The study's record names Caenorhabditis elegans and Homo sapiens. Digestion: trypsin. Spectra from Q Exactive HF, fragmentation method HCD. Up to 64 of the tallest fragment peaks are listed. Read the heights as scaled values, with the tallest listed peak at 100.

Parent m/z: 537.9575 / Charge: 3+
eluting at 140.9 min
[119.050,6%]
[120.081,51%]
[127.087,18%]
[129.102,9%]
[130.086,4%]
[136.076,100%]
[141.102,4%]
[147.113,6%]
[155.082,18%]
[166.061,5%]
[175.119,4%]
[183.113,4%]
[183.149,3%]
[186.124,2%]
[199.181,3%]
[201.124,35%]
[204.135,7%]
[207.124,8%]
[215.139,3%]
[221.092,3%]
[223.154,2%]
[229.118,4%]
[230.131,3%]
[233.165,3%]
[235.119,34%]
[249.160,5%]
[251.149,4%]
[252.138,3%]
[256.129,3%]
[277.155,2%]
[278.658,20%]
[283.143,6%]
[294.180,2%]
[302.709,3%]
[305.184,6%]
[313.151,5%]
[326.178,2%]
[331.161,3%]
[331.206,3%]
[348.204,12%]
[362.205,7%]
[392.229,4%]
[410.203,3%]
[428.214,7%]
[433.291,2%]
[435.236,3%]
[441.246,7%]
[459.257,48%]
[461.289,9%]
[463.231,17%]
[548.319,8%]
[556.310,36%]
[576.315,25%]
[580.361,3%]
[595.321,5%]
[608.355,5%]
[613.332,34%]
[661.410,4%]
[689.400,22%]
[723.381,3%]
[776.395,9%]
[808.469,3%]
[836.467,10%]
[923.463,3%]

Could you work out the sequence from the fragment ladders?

Precursor m/z 537.9575 at 3+ works out to 1610.851 Da neutral mass.

From the C-terminus, the y series, with water plus one proton (19.018) as its origin:
y1 147.113: +128.095 = K
y2 204.135: +57.022 = G
y3 305.184: +101.049 = T
y4 362.205: +57.021 = G
y5 459.257: +97.052 = P
y6 556.310: +97.053 = P
y7 613.332: +57.022 = G
y8 776.395: +163.063 = Y
y9 923.463: +147.068 = F
Subtract the last y ion from the whole peptide (MH+): 688.39 = a gap, not read here

With a proton (1.007) as the starting point, the b ladder from the N-terminus reads:
b2 229.118: +228.111 = maybe D + L/I, or E + V, or M + P; order not shown
b4 463.231: +234.113 = maybe A + Y, or F + S, or H + P; order not shown
b5 576.315: +113.084 = L/I
b6 689.400: +113.085 = L/I
b7 836.467: +147.067 = F

Sequence with mass gaps: {228.111}{234.113}LLFYGPPGTGK. Read L as L or I.

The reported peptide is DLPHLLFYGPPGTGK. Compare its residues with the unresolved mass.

DL weighs 228.111, for the gap of 228.111.
PH weighs 234.112, for the gap of 234.113.
The peptide's calculated mass is 1610.846 Da.

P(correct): 99%
Assigned peaks:
ion	m/z
y1	147.113
y2	204.135
y3	305.184
y4	362.205
y5	459.257
y5++	230.131
y6	556.310
y6++	278.658
y7	613.332
y8	776.395
y9	923.463
b2	229.118
b4	463.231
b5	576.315
b6	689.400
b7	836.467
y1-H2O	129.102
y1-NH3	130.086
y2-H2O	186.124
y5-H2O	441.246
y7-H2O	595.321
a2	201.124
a4	435.236
a5	548.319
a7	808.469
int GP-CO	127.087
int GP	155.082
int PH-CO	207.124
int YG	221.092
int HL-CO	223.154
int PH	235.119
int HL	251.149
int PGT	256.129
int PGTG	313.151
int LPH	348.204
int PPGTG	410.203
int LPHL	461.289
int PHLLF	608.355
Imm-F	120.081
Imm-Y	136.076